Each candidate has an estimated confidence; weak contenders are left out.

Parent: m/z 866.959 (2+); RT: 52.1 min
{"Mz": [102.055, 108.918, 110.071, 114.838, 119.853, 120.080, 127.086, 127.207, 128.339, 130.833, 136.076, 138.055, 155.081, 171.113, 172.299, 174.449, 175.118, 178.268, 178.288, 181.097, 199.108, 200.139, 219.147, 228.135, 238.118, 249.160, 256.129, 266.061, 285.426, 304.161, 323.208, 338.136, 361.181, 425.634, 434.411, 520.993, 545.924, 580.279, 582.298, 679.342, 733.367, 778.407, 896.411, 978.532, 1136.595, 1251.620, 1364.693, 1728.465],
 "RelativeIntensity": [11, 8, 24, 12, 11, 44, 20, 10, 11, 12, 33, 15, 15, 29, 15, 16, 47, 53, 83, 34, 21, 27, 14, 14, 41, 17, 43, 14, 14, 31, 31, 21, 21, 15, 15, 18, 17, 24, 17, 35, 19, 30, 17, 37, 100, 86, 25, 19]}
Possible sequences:
1. IGPTLDGTISVVFEER (99%)
Matched intensity: 45% | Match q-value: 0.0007 | Protein match: Plasma alpha-L-fucosidase (FUCA2, Q9BTY2) | Termini: one end was not made by the enzyme
Peaks accounted for: y10 = 1136.595 | y11 = 1251.620 | y1 = 175.118 | Imm-F = 120.080 | int GPT = 256.129 | int GPT-H2O = 238.118 | y8 = 978.532 | y5 = 679.342 | y2 = 304.161 | y6 = 778.407 | b2 = 171.113 | y12 = 1364.693 | y4 = 580.279 | Imm-E = 102.055

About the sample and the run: This sample is of Homo sapiens origin. Experimental condition: material: conditioned medium; strain: follower subpopulation. Enzyme: trypsin. MS instrument: Thermo Orbitrap Fusion Lumos Tribrid | fragmentation: HCD.